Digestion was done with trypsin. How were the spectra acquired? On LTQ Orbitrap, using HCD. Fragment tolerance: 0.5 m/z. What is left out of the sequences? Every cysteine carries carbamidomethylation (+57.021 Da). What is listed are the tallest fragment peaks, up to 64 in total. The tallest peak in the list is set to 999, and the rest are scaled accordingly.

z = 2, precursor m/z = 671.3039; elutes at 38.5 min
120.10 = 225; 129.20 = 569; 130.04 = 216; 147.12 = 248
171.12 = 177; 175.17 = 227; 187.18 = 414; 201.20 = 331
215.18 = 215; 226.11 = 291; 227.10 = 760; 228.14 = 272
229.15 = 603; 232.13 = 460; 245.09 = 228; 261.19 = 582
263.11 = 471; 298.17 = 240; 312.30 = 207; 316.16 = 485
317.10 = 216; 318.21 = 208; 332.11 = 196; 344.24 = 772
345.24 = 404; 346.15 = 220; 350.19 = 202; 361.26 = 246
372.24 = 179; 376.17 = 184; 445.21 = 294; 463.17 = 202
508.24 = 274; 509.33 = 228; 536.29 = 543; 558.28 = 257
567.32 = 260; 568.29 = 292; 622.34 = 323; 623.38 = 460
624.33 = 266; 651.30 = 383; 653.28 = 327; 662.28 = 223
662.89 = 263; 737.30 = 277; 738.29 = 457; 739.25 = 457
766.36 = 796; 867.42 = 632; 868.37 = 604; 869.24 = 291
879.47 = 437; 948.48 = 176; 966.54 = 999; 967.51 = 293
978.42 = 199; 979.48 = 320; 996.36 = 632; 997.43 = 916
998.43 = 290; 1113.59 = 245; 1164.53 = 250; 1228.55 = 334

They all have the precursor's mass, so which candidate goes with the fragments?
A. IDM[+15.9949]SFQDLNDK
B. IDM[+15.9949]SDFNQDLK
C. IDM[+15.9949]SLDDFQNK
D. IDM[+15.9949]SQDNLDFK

The answer is IDM[+15.9949]SLDDFQNK, option C. For the b and y ions, the match counts are 9 for A, 9 for B, 12 for C and 9 for D.

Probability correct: 0.99
Assignments: 120.10 imm F; 129.20 y_1-H2O; 147.12 y_1; 201.20 a_2; 229.15 b_2; 261.19 y_2; 372.24 y_3-NH3; 376.17 b_3; 445.21 b_4-H2O; 463.17 b_4; 536.29 y_4; 558.28 b_5-H2O; 651.30 y_5; 662.28 parent-H2O 2+; 766.36 y_6; 879.47 y_7; 948.48 y_8-H2O; 966.54 y_8; 967.51 y_8 M+1; 1113.59 y_9; 1228.55 y_10